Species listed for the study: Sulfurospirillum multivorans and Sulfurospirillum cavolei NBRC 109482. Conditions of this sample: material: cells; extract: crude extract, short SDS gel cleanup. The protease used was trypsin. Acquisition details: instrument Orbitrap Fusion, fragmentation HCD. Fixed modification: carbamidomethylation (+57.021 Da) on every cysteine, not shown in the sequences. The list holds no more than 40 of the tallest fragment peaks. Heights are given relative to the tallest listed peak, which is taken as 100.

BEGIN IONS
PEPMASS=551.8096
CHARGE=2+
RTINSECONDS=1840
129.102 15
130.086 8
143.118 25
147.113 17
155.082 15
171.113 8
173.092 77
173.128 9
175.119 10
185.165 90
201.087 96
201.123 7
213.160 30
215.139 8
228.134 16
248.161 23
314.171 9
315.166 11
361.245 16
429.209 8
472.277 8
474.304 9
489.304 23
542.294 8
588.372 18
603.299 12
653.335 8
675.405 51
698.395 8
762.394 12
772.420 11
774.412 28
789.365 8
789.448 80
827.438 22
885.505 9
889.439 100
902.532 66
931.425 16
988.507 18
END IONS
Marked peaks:
mz,ion
147.113,y1+ +K
248.161,y2+ +T
361.245,y3+ +I
489.304,y4+ +Q
588.372,y5+ +V
675.405,y6+ +S
789.448,y7+ +N
902.532,y8+ +L
201.087,b2+ +AE
314.171,b3+ +L
129.102,y1-H2O+
130.086,y1-NH3+
472.277,y4-NH3+
772.420,y7-NH3+
885.505,y8-NH3+
173.092,a2+
215.139,IT internal
228.134,LN internal
315.166,LNS internal
429.209,NSVQ internal
Shortlist:
  AELNSVQITK: 99%
Mods: none
Theoretical neutral mass: 1101.6030 Da
Mass error: +1.5 ppm
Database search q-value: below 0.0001
Protein match: RND efflux system, outer membrane lipoprotein, CmeC (SMUL_1361, A0AA86AN05)
Position in protein: 219-228
Taxon: Sulfurospirillum multivorans
Order not fixed by the main ion series: A1-E2
Apparently also in the isolation window: IVDGNESVLR, 2+, precursor 551.30. Ions: y1+ 175.119, b2+ 213.160, y4+ 474.304, y7+ 774.412, y8+ 889.439, y9+ 988.507